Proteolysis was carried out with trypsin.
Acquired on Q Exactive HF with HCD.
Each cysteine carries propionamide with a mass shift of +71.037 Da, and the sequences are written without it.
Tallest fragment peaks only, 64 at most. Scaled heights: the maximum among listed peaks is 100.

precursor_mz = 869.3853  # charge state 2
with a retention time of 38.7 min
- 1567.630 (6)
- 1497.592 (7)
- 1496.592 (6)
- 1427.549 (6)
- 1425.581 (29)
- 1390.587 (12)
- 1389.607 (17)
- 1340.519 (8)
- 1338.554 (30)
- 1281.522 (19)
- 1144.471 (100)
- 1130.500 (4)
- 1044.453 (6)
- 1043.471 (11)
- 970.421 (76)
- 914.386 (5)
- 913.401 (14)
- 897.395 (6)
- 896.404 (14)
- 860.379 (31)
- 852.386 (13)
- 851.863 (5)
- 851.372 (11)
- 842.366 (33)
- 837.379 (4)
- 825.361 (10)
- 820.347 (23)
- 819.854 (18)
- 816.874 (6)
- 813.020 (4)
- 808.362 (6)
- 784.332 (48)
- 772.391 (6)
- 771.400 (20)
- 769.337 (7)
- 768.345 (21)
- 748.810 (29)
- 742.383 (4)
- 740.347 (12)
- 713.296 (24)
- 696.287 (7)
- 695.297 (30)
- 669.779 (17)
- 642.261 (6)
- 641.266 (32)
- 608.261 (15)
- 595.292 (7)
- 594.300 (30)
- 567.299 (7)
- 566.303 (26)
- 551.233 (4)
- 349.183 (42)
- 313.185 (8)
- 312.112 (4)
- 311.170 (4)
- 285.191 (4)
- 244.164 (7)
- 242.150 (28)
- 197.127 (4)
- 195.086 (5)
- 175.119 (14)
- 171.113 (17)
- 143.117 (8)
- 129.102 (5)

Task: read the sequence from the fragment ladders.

Neutral mass 1736.756 Da (precursor m/z 869.3853, 2+).

We read the y series from the C-terminus, starting from water plus a proton (19.018):
y1 175.119: +156.101 = R
y(n) 349.183: +174.064 = maybe C(+71.04), or S + S
y(n) 551.233: +202.050 = tentatively D + S, order unknown
y(n) 608.261: +57.028 = G
y(n) 695.297: +87.036 = S
y(n) 842.366: +147.069 = F
y(n) 913.401: +71.035 = A
y(n) 970.421: +57.020 = G
y(n) 1144.471: +174.050 = C(+71.04)
y(n) 1281.522: +137.051 = H
y(n) 1338.554: +57.032 = G
y(n) 1425.581: +87.027 = S
The whole peptide (MH+) lies 312.18 above the last y ion, matching maybe R + R

For the b series, read from the N-terminus and start from a proton (1.007):
b2 171.113: +170.106 = tentatively A + V, or G + L/I, order unknown
b3 242.150: +71.037 = A
b4 313.185: +71.035 = A
b(n) 594.300: +281.115 = a gap that this step does not resolve
b(n) 768.345: +174.045 = C(+71.04)
b(n) 825.361: +57.016 = G
b(n) 896.404: +71.043 = A
b(n) 1043.471: +147.067 = F
b(n) 1130.500: +87.029 = S

So far the sequence reads [170.106 Da]AASGHCGAFSG[202.050 Da][174.064 Da]R, with masses in place of the unread parts.

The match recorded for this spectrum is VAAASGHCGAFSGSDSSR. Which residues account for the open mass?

170.106: VA, 170.106 by calculation
202.050: SD, 202.059 by calculation
174.064: SS, 174.064 by calculation
Peptide mass: 1736.754 Da (calculated).

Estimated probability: 0.99
Identified fragments:
- 143.117: a2
- 171.113: b2
- 175.119: y1
- 195.086: int(GH)
- 242.150: b3
- 285.191: a4
- 312.112: int(HC)
- 313.185: b4
- 349.183: y3
- 551.233: y5
- 566.303: a7
- 594.300: b7
- 608.261: y6
- 641.266: y12(2+)
- 669.779: y13(2+)
- 695.297: y7
- 713.296: y14(2+)
- 740.347: a8
- 748.810: y15(2+)
- 768.345: b8
- 784.332: y16(2+)
- 819.854: y17(2+)
- 825.361: b9
- 842.366: y8
- 860.379: precursor-H2O(2+)
- 896.404: b10
- 913.401: y9
- 970.421: y10
- 1043.471: b11
- 1130.500: b12
- 1144.471: y11
- 1281.522: y12
- 1338.554: y13
- 1425.581: y14